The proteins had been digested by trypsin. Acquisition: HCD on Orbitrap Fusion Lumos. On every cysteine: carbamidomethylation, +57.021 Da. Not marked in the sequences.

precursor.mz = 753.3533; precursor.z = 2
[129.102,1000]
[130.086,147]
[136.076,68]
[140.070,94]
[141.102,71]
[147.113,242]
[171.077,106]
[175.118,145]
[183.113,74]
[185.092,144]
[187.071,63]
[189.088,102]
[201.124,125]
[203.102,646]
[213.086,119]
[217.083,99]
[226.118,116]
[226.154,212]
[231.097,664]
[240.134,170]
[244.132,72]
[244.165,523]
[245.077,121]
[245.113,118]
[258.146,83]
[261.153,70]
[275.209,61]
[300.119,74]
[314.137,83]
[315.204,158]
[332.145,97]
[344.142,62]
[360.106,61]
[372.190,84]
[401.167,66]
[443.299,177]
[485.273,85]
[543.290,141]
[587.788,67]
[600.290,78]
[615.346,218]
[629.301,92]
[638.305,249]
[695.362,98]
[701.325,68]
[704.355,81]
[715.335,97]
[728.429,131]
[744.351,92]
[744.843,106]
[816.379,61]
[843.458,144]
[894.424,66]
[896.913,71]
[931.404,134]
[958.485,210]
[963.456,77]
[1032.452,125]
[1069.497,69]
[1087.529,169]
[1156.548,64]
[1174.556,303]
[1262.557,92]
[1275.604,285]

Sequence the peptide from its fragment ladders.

Precursor m/z 753.3533, charge 2+, neutral mass 1504.692 Da.

y ladder as read from the C-terminus, with water plus a proton (19.018) as the base:
y1 147.113: +128.095 = K
y2 244.165: +97.052 = P
y3 315.204: +71.039 = A
y4 443.299: +128.095 = K
y6 615.346: +172.047 = a gap that may be D + G (this step gives no order)
y7 728.429: +113.083 = L/I
y8 843.458: +115.029 = D
y9 958.485: +115.027 = D
y10 1087.529: +129.044 = E
y11 1174.556: +87.027 = S
y12 1275.604: +101.048 = T
From the last y ion to the whole peptide (MH+): 230.10 = a gap that may be E + T, or M + V (this step gives no order)

The b ions, taken from the N-terminus, build up from a proton (1.007):
b2 231.097: +230.090 = a gap that may be E + T, or M + V (this step gives no order)
b3 332.145: +101.048 = T

These steps get as far as (230.090 Da)TSEDDL(172.047 Da)KAPK, leaving the gaps open. L is written for L/I.

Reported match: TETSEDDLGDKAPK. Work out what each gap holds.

Gap 230.090 -> TE (230.090)
Gap 172.047 -> GD (172.048)
Total: 1504.689 Da calculated, 1504.692 Da from the precursor.

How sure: 0.99
Explained peaks: 147.113 is y1+, 244.165 is y2+, 315.204 is y3+, 443.299 is y4+, 615.346 is y6+, 728.429 is y7+, 843.458 is y8+, 958.485 is y9+, 1087.529 is y10+, 1174.556 is y11+, 587.788 is y11++, 1275.604 is y12+, 638.305 is y12++, 231.097 is b2+, 332.145 is b3+, 129.102 is y1-H2O+, 130.086 is y1-NH3+, 226.154 is y2-H2O+, 1156.548 is y11-H2O+, 629.301 is y12-H2O++, 213.086 is b2-H2O+, 314.137 is b3-H2O+, 401.167 is b4-H2O+, 203.102 is a2+, 744.351 is precursor-H2O++, 744.843 is precursor-NH3++, 171.077 is internal TS-H2O, 189.088 is internal TS, 217.083 is internal SE, 245.077 is internal ED, 360.106 is internal EDD, 372.190 is internal GDKA